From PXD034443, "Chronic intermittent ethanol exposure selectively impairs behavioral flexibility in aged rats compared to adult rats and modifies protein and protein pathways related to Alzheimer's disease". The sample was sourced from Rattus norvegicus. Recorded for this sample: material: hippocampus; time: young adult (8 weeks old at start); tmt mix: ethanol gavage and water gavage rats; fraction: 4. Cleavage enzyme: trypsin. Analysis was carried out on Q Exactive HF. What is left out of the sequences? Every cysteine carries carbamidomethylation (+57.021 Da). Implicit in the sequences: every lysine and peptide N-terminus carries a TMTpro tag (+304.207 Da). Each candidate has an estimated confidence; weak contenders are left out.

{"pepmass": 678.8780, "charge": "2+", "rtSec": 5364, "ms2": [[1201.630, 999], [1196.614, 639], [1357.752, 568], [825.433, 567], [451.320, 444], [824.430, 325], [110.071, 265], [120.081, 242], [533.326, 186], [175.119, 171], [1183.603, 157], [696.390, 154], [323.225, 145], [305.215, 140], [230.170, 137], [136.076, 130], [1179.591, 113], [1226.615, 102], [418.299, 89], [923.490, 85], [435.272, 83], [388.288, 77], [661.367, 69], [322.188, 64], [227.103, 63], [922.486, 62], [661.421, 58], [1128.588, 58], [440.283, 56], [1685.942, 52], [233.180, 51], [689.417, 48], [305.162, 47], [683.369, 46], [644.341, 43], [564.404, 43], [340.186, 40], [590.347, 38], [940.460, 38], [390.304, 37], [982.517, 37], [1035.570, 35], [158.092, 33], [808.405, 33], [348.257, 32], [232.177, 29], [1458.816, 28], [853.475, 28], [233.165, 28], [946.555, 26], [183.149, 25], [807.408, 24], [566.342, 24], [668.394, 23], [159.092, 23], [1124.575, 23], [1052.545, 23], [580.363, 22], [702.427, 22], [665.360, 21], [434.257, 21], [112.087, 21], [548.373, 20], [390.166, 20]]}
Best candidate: LDYPEIFR
Match confidence: near certain, 99%
Other possibilities: none in contention
Chemical formula: C58[13C]7H98N12[15N]2O17
Backbone bonds with an ion: 6 of 7
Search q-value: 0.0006
Protein match: SET binding factor 2 (Sbf2, A0A8I6A009)
Residues: 126-133
Measured neutral mass: 1355.741 Da
Explained peaks: y(6) 824.430, immonium F 120.081, b(2) 533.326, y(1) 175.119, b(3) 696.390, whole tag 305.215, immonium Y 136.076, b(1) 418.299, y(3) 435.272, y(5) 661.367, y(2) 322.188, b(5) 922.486, y(2)-NH3 305.162, y(5)-NH3 644.341, internal PEI 340.186, a(1) 390.304, b(6) 1035.570, y(1)-NH3 158.092, y(6)-NH3 807.408, a(3) 668.394, immonium R-NH3 112.087, internal YPE 390.166